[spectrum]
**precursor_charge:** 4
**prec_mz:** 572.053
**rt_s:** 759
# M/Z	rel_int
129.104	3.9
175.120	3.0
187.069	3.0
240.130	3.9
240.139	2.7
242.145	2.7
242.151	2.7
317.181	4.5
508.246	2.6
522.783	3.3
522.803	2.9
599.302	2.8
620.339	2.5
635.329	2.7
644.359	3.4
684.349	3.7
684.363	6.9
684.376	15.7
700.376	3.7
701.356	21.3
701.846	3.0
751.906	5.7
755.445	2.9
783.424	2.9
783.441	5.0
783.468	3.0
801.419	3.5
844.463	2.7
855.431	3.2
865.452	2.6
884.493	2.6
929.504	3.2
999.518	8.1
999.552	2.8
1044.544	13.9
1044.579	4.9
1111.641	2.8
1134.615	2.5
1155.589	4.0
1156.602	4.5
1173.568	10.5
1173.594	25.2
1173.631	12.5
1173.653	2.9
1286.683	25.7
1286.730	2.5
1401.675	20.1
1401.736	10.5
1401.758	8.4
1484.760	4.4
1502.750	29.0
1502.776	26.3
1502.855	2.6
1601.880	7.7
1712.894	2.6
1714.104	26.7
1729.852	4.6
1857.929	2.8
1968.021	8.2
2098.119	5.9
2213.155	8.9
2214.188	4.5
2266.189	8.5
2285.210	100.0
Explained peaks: y_1 = 175.12; y_6 = 844.46; y_8 = 1044.54; y_8(2+) = 522.78; y_9 = 1173.59; y_10 = 1286.68; y_11 = 1401.74; y_11(2+) = 701.36; y_12 = 1502.75; y_12(2+) = 751.91; y_13 = 1601.88; y_13(2+) = 801.42; y_14 = 1729.85; y_14(2+) = 865.45; y_15 = 1857.93; y_15(2+) = 929.50; y_17(3+) = 700.38; y_18 = 2214.19; b_2 = 187.07; b_6 = 684.36; b_7 = 783.44; b_8 = 884.49; b_9 = 999.52; y_9-H2O = 1155.59; y_9-NH3 = 1156.60; y_10-NH3(2+) = 635.33; y_12-H2O = 1484.76; y_14-NH3 = 1712.89; y_16-H2O = 1968.02; b_15-NH3(2+) = 855.43; a_7 = 755.45; prec = 2285.21; LQ internal = 242.15; y_11(2+) iso1 = 701.85
Proposed sequence: ADLQKQVTDLEAEREQKQR [0.99]
Modifications: none; Calculated monoisotopic mass: 2284.1771 Da; Share of listed intensity explained: 62%; Backbone bonds with an ion: 12 of 18; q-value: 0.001; Precursor neutral mass: 2284.183 Da

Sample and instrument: Sampled organism(s): Homo sapiens. The sample: run type: fraction series; strain: IHW09093; material: HLA-homozygous B lymphoblastoid cells; medium: RPMI with 15% fetal bovine serum and sodium pyruvate; extract: HLA-DQ-bound peptides (SPVL3 antibody affinity eluate); fraction: RP-HPLC fraction 19. No protease was used to prepare these peptides. Source instrument: TripleTOF 5600.